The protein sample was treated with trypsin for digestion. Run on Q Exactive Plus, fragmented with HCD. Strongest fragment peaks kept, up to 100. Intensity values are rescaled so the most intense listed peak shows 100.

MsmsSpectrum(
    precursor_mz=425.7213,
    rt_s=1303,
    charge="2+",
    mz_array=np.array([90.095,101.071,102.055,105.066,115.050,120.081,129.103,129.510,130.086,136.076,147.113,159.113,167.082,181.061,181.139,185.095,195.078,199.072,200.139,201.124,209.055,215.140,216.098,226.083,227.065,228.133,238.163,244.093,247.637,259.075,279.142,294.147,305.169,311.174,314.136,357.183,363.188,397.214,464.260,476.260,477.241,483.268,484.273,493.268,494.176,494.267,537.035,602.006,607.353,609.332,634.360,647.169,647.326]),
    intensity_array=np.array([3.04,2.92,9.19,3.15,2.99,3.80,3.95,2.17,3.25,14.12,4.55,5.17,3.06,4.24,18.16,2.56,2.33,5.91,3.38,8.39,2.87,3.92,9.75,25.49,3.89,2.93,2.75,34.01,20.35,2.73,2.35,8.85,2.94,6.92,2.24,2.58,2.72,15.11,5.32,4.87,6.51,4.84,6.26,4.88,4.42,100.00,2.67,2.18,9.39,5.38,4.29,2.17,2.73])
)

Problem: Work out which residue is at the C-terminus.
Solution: The residue is arginine (R).

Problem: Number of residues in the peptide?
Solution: The peptide is 7 residues long.

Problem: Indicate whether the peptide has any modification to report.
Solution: Yes, the peptide bears a heavy SILAC label on R7.

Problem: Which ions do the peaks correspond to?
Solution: 181.139 [y1] | 397.214 [y3] | 494.267 [y4] | 247.637 [y4^2] | 607.353 [y5] | 244.093 [b2] | 279.142 [y2-17] | 476.260 [y4-18] | 477.241 [y4-17] | 226.083 [b2-18] | 227.065 [b2-17] | 102.055 [a1] | 216.098 [a2] | 200.139 [internal NI-28] | 228.133 [internal NI] | 314.136 [internal PTD]

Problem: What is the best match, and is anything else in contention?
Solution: ENIPTDR[Label:13C(6)]
Certainty: very high, 98%

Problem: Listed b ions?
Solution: b2.

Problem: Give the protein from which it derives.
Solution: Pre-mRNA-processing factor 6 (PRPF6, O94906), residues 458 to 464.